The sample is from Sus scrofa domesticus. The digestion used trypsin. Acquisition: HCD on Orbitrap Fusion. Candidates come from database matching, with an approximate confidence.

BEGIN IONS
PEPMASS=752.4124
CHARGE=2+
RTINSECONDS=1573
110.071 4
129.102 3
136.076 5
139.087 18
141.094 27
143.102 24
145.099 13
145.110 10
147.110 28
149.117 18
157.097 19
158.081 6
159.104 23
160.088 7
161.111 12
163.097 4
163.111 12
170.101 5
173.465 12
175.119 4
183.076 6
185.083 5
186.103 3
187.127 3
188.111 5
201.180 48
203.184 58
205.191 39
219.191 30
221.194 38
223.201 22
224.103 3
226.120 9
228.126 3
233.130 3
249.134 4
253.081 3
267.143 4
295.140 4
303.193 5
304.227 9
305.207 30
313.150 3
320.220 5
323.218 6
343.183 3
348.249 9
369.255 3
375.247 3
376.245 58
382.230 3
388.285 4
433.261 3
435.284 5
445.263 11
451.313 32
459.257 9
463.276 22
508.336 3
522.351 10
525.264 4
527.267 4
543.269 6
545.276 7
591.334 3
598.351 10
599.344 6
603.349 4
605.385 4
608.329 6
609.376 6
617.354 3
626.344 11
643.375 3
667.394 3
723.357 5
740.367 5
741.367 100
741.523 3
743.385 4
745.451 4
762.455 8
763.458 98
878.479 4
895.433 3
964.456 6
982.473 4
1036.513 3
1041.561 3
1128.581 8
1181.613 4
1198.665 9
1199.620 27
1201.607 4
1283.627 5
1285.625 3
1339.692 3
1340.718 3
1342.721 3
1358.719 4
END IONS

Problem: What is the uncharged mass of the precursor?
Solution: With 1.00728 as the proton mass, (m/z − 1.00728) × 2 = 1502.810 Da.

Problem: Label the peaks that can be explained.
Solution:
451.313: y1 +K[+304.2054]
522.351: y2 +A
609.376: y3 +S
763.458: y5 +PG
382.230: y5^2
878.479: y6 +D
1041.561: y7 +Y
1128.581: y8 +S
376.245: b1 +[+304.2054]-A
463.276: b2 +S
626.344: b3 +Y
741.367: b4 +D
895.433: b6 +PG
982.473: b7 +S
745.451: y5-H2O
445.263: b2-H2O
608.329: b3-H2O
723.357: b4-H2O
964.456: b7-H2O
348.249: a1
435.284: a2
598.351: a3
313.150: int. PGSA
136.076: immonium Y
305.207: tag ion

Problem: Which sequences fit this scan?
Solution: {"[+304.2054]-ASYDPGSAK[+304.2054]": 0.99}

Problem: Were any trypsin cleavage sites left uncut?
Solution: None were missed.